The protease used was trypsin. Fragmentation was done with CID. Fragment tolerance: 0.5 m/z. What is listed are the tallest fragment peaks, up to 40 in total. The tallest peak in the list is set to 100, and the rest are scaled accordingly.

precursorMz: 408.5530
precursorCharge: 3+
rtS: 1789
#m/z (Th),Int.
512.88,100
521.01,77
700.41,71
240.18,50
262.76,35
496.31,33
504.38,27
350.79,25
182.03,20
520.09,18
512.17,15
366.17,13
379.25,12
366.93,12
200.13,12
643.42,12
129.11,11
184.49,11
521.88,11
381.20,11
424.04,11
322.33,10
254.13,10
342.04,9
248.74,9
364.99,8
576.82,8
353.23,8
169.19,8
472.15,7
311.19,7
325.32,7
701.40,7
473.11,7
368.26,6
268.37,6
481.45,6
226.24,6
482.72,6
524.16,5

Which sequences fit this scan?
AKPVQGFDYAK [99%]

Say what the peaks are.
y9++ at 512.88; y6 at 700.41; b5++ at 262.76; y4 at 496.31; y6++ at 350.79; b4-NH3 or y10-H2O+++ at 379.25; b2 at 200.13; y5 at 643.42; y1-H2O at 129.11; y3 at 381.20; y5++ at 322.33; y4++ at 248.74; b7++ at 364.99; y10++ at 576.82; y6 isotope at 701.40; a4 at 368.26

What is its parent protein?
RIKEN cDNA D430041D05 gene (D430041D05Rik, A0A2R8VKG2, Mus musculus), residues 1475 to 1485 (not unique: other genes encoding it, 3).

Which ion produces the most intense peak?
That's y9++ at m/z 512.88, in other words the last 9 residues (PVQGFDYAK), charge 2+.

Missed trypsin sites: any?
No site was missed.

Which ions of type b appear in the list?
b2, b5 and b7.